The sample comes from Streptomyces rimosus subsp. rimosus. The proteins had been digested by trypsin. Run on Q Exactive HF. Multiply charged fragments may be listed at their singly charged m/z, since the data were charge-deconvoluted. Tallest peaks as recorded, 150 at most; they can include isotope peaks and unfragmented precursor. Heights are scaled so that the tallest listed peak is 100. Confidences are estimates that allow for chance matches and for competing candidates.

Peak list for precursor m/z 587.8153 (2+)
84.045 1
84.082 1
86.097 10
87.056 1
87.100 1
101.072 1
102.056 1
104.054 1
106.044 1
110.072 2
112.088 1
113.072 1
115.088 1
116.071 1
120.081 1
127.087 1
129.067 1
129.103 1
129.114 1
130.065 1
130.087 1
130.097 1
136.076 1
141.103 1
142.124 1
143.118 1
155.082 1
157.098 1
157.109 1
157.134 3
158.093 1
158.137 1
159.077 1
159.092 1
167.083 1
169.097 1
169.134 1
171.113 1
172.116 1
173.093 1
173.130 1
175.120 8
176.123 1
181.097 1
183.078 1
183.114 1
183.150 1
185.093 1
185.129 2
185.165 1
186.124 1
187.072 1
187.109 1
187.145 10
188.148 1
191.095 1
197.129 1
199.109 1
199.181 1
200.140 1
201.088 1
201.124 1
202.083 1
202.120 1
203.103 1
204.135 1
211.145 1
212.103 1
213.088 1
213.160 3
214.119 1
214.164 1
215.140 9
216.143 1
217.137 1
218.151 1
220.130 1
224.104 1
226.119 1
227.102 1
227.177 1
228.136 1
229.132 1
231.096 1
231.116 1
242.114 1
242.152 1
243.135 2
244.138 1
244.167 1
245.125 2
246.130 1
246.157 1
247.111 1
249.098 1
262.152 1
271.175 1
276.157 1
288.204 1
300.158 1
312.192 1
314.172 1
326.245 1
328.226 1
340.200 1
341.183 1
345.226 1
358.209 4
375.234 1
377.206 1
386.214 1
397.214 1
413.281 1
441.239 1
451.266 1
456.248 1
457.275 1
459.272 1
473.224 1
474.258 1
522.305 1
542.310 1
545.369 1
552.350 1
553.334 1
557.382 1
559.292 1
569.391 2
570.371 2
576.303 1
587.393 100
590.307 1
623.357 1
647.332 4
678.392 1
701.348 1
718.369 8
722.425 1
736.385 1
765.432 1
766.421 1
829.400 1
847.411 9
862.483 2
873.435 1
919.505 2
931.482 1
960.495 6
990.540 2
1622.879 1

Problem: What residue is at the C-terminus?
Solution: Arginine (R)

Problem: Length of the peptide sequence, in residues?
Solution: A total of 11 residues.

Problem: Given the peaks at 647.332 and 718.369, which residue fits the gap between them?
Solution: The residue mass of alanine (A) is 71.037, which matches the gap of 71.037.

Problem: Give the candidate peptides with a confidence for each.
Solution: TLIEAGMNVAR (near certain)

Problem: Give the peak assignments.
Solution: y1 175.120; y2 246.157; y3 345.226; y4 459.272; y5 590.307; y6 647.332; y7 718.369; y8 847.411; y9 960.495; b2 215.140; b3 328.226; y1-H2O 157.109; y1-NH3 158.093; y2-NH3 229.132; y7-NH3 701.348; y8-H2O 829.400; b2-H2O 197.129; a2 187.145; internal AG-CO 101.072; internal AG 129.067; internal VA-CO 143.118; internal VA 171.113; internal EA-CO 173.093; internal EA-H2O 183.078; internal NV-CO 186.124; internal LI-CO 199.181; internal EA 201.088; internal NV 214.119; internal LI 227.177; internal IE 243.135; internal IEA 314.172; imm E-H2O 84.045; imm L/I 86.097; imm N 87.056; imm E 102.056; imm M 104.054; imm R-NH3 112.088; imm R 129.114; imm L/I isotope 87.100; y1 isotope 176.123; a2 isotope 188.148; b2 isotope 216.143; internal IE isotope 244.138

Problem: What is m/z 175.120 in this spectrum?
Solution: Assignment for m/z 175.120: y1, i.e. the last residue (R), charge 1+.